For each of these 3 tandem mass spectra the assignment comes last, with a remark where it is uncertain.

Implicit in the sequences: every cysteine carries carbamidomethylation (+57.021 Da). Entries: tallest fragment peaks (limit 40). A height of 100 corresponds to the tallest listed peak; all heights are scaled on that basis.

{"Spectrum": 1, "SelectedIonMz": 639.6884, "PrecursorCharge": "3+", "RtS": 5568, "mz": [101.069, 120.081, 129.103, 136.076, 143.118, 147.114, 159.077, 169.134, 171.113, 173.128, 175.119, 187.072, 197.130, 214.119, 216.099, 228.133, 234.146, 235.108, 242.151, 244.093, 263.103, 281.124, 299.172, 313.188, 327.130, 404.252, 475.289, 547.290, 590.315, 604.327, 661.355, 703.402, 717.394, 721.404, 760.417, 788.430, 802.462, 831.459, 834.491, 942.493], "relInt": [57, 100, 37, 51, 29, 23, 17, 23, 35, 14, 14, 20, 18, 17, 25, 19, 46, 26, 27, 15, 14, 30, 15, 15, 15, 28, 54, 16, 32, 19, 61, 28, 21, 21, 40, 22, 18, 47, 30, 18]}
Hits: {"FSQLAVAAAVQAVADAGLSK": 0.75, "none of these": 0.25}
Peak annotations: 120.081: immonium F, 661.355: y7+, 475.289: y5+, 831.459: y9+, 234.146: y2+, 760.417: y8+, 129.103: y1-H2O+, 171.113: AV internal, 590.315: y6+, 143.118: AV-CO internal, 404.252: y4+, 242.151: QL internal, 235.108: b2+, 216.099: SQ internal, 147.114: y1+, 788.430: b8+, 721.404: y16++, 717.394: b7+, 187.072: AD internal, 228.133: VQ internal, 942.493: y10-NH3+, 159.077: AD-CO internal, 214.119: AAA internal, 547.290: b5+, 244.093: DAG internal, 313.188: QLA internal, 299.172: AVQ internal

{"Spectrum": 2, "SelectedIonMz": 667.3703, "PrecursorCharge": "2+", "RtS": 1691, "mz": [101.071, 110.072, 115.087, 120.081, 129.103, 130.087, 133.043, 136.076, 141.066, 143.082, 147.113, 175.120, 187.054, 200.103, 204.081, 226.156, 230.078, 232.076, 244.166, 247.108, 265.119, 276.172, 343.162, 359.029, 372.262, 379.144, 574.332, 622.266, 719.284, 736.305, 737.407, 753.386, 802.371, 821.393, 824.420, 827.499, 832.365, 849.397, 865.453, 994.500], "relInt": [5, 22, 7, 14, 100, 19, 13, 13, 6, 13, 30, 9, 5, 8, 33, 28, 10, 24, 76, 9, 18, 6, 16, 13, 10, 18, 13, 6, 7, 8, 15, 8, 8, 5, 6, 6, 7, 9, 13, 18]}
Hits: {"CAFKDNILKPK": 0.75, "none of these": 0.25}
Peak annotations: 129.103: y1-H2O+, 244.166: y2+, 204.081: a2+, 147.113: y1+, 226.156: y2-H2O+, 232.076: b2+, 130.087: y1-NH3+, 379.144: b3+, 343.162: DNI internal, 120.081: immonium F, 133.043: a1+, 372.262: y3+, 230.078: DN internal, 849.397: b7+, 736.305: b6+, 832.365: b7-NH3+, 719.284: b6-NH3+, 276.172: FK internal, 622.266: b5+, 827.499: y7+

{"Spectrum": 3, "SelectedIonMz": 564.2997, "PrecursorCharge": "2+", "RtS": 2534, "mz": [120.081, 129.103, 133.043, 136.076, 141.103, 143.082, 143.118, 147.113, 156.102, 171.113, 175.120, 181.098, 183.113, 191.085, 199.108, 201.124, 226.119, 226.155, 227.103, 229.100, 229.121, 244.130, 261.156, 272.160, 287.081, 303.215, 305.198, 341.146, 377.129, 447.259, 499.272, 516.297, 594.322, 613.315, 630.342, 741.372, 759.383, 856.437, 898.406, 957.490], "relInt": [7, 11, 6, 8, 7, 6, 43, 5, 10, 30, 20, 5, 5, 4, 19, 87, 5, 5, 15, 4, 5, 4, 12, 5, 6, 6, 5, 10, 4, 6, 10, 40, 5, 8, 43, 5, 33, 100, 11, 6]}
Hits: {"GLTPENPMIR": 0.75, "none of these": 0.25}
Peak annotations: 856.437: y7+, 630.342: y5+, 143.118: a2+, 516.297: y4+, 759.383: y6+, 171.113: b2+, 175.120: y1+, 199.108: TP internal, 227.103: PE internal, 341.146: PEN internal, 499.272: y4-NH3+, 613.315: y5-NH3+, 957.490: y8+, 741.372: y6-H2O+, 181.098: TP-H2O internal, 272.160: b3+, 229.100: PM internal

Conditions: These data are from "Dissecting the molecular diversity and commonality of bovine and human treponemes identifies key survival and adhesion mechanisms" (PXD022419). Experimental condition: organism: Treponema sp. T19; material: cell pellet. The peptides come from proteins digested with trypsin. Acquired on Q Exactive.